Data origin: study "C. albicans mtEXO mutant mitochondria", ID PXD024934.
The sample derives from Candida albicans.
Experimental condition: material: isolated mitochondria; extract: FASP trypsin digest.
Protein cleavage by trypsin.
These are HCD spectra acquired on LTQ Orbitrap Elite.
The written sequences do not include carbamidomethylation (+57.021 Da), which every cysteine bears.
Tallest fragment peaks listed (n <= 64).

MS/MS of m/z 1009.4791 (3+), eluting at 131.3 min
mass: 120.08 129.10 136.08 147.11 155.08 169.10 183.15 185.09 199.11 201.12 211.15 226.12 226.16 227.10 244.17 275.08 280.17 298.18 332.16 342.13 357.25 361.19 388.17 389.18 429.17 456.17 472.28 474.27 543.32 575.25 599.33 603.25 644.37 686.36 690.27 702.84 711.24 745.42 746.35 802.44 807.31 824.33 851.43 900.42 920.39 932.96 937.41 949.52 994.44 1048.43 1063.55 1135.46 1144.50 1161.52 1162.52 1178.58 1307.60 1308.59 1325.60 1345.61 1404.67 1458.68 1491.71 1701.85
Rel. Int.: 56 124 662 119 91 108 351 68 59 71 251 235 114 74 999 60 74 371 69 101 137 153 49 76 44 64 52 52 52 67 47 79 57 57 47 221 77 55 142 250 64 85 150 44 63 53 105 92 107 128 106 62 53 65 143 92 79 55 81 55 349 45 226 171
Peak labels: y1 = 147.11 | y2 = 244.17 | y3 = 357.25 | y4 = 472.28 | y5 = 543.32 | y6 = 644.37 | y7 = 745.42 | y8 = 802.44 | y9 = 949.52 | y10 = 1063.55 | y11 = 1178.58 | y12 = 1307.60 | y13 = 1404.67 | y13^2+ = 702.84 | y14 = 1491.71 | y14^2+ = 746.35 | y16 = 1701.85 | y16^2+ = 851.43 | y17^2+ = 932.96 | b6 = 711.24 | b7 = 824.33 | b8 = 937.41 | b9 = 994.44 | b11 = 1162.52 | b12 = 1325.60 | y1-18 = 129.10 | y2-18 = 226.16 | b7-17 = 807.31 | b8-17 = 920.39 | internal-GP = 155.08 | internal-PA = 169.10 | internal-PI-28 = 183.15 | internal-SP = 185.09 | internal-PE-28 = 199.11 | internal-IS = 201.12 | internal-PI = 211.15 | internal-GPA = 226.12 | internal-PE = 227.10 | internal-NC = 275.08 | internal-PIS-18 = 280.17 | internal-PIS = 298.18 | internal-PAY = 332.16 | internal-PED = 342.13 | internal-NCL = 388.17 | internal-GPAY = 389.18 | internal-SPED = 429.17 | internal-PEDN = 456.17 | internal-PEDNF = 603.25 | immonium F = 120.08 | immonium Y = 136.08
Potential peptides: {"ADYSNCLLGPAYPISPEDNFGTTADIPK": 0.99}
Molecular formula: C134H200N32O46S
Intensity explained: 89%
Cleavages seen: 20 of 27
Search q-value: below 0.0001
Protein: Protein SUR7 (SUR7, Q5A4M8)
Observed mass: 3025.415 Da
Residues the ladder does not order: A1-C6, P10-A11, P13-I14